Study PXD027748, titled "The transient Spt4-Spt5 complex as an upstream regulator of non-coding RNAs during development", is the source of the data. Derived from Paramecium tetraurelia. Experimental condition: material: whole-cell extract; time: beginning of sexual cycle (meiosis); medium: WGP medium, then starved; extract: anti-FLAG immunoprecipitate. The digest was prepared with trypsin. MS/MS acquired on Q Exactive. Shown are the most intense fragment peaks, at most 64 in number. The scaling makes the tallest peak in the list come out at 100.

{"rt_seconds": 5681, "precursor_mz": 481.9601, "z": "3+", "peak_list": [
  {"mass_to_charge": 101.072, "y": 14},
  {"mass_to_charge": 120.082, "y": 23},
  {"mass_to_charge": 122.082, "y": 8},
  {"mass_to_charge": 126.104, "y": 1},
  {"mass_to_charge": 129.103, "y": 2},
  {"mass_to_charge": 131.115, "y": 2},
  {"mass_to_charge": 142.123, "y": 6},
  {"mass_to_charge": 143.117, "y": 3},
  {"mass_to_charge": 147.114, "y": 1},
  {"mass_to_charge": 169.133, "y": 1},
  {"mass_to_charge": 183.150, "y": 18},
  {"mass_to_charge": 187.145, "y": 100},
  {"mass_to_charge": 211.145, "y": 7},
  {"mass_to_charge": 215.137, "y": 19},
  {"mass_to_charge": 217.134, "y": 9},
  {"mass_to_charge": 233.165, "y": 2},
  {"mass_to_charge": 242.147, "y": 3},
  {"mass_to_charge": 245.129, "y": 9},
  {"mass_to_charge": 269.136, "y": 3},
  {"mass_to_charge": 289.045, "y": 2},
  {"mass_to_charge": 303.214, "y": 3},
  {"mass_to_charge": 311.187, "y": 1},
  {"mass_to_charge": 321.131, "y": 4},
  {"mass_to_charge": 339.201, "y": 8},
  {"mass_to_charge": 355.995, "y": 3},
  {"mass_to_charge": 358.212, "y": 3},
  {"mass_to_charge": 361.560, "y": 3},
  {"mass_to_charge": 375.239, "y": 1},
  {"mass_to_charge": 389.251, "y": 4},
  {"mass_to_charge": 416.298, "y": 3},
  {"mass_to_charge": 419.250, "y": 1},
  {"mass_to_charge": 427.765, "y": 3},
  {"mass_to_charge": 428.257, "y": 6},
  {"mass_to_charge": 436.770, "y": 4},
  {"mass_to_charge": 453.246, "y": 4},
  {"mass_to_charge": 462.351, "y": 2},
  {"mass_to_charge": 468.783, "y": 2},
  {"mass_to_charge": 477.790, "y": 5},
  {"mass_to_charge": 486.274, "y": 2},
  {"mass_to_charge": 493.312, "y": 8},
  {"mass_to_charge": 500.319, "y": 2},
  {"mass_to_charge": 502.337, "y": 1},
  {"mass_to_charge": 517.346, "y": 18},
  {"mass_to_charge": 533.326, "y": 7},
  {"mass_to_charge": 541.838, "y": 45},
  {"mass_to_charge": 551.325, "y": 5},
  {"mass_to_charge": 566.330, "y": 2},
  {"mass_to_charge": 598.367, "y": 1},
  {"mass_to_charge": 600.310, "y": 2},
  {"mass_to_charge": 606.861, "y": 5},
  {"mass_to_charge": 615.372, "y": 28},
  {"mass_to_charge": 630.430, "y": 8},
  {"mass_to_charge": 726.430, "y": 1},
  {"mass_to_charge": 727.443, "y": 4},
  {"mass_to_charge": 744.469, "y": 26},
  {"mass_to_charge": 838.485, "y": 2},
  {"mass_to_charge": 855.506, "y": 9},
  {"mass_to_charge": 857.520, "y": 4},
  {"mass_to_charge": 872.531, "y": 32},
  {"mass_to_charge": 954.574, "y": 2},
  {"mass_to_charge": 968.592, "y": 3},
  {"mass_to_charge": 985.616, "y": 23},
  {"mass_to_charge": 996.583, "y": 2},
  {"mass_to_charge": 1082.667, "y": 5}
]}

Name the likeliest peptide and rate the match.
TIFPLQNITLRK (almost certain, 99%)

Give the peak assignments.
- 147.11: y1
- 303.21: y2
- 416.30: y3
- 517.35: y4
- 630.43: y5
- 744.47: y6
- 872.53: y7
- 436.77: y7²⁺
- 985.62: y8
- 493.31: y8²⁺
- 1082.67: y9
- 541.84: y9²⁺
- 361.56: y9³⁺
- 615.37: y10²⁺
- 215.14: b2
- 129.10: y1-H2O
- 500.32: y4-NH3
- 727.44: y6-NH3
- 855.51: y7-NH3
- 427.77: y7-H2O²⁺
- 428.26: y7-NH3²⁺
- 968.59: y8-NH3
- 533.33: y9-NH3²⁺
- 606.86: y10-NH3²⁺
- 187.15: a2
- 183.15: internal-PL-CO
- 211.15: internal-PL
- 217.13: internal-FP-CO
- 245.13: internal-FP
- 339.20: internal-PLQ
- 358.21: internal-IFP
- 453.25: internal-PLQN
- 486.27: internal-FPLQ
- 566.33: internal-PLQNI
- 101.07: imm(Q)
- 120.08: imm(F)